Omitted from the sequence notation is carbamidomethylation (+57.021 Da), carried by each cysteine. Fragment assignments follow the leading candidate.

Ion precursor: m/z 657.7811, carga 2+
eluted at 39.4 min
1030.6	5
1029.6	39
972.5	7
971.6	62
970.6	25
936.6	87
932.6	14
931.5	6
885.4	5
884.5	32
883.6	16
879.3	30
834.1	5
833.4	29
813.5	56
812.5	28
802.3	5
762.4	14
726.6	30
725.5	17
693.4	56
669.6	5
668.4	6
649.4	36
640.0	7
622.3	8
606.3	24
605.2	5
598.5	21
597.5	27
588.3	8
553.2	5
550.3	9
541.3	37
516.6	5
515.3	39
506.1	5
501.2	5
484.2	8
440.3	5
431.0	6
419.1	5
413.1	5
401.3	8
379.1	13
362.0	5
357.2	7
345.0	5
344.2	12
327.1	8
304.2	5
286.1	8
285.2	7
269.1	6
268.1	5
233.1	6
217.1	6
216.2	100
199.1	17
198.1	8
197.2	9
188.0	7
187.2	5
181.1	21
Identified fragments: 553.2 is y5, 1029.6 is y11, 515.3 is y11^2+, 199.1 is b2, 286.1 is b3, 501.2 is b6, 588.3 is b7, 762.4 is b9, 883.6 is y9-H2O, 181.1 is b2-H2O, 268.1 is b3-H2O, 269.1 is b3-NH3, 484.2 is b6-NH3, 1030.6 is y11 isotope
Plausible peptides:
#1 [Gln->pyro-Glu]-QSSGASSSSFSSGR (confident, 98%)
Formula: C51H79N17O24
Calculated mass: 1313.5484 Da
Error: -0.6 ppm
Explained intensity: 17%
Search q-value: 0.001

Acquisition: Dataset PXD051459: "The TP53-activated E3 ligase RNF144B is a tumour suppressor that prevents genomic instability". Sample species: Mus musculus. Cleavage enzyme: trypsin. Setup: Orbitrap Eclipse, HCD. Fragment m/z values are accurate only to about 0.5.